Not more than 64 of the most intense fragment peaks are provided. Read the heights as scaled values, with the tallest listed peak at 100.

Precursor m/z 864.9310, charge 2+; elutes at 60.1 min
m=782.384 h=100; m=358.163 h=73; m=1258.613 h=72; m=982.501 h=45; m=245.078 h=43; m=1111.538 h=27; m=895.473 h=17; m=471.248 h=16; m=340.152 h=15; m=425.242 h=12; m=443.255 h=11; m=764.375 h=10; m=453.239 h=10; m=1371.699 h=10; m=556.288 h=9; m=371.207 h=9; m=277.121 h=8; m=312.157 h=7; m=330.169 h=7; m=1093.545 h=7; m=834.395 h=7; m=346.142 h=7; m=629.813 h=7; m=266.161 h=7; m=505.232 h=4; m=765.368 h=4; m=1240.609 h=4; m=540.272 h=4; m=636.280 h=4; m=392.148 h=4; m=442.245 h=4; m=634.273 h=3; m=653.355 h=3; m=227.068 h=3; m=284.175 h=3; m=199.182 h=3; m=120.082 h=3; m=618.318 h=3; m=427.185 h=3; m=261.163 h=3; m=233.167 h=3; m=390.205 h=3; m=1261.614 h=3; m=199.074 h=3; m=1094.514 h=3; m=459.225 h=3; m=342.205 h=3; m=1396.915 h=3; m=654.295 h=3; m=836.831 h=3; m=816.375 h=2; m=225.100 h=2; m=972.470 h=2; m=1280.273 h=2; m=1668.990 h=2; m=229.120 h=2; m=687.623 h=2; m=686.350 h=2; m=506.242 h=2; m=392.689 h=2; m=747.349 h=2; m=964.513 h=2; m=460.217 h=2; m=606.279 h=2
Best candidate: EDLIFESLPENASHK [firm, 99%]
Mods: none
Theoretical neutral mass: 1727.8366 Da
Mass error: +6.3 ppm
Protein: Arginyl-tRNA--protein transferase 1 (ATE1, O95260)
Measured neutral mass: 1727.847 Da
Annotation:
mz,ion
120.082,imm. F
225.100,int SH
227.068,b2-H2O
229.120,int DL
233.167,int IF-CO
245.078,b2
261.163,int IF
266.161,y2-H2O
277.121,int FE
284.175,y2
330.169,a3
340.152,b3-H2O
342.205,int DLI
358.163,b3
371.207,y3
390.205,int IFE
442.245,y4
443.255,a4
453.239,b4-H2O
471.248,b4
556.288,y5
618.318,b5
629.813,y11++
636.280,int PENASH
686.350,y12++
764.375,y7-H2O
782.384,y7
816.375,b7-H2O
834.395,b7
895.473,y8
982.501,y9
1093.545,y10-H2O
1094.514,y10-NH3
1111.538,y10
1240.609,y11-H2O
1258.613,y11
1371.699,y12

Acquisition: The sample analysed here came from Homo sapiens. Tandem mass spectra were obtained by HCD.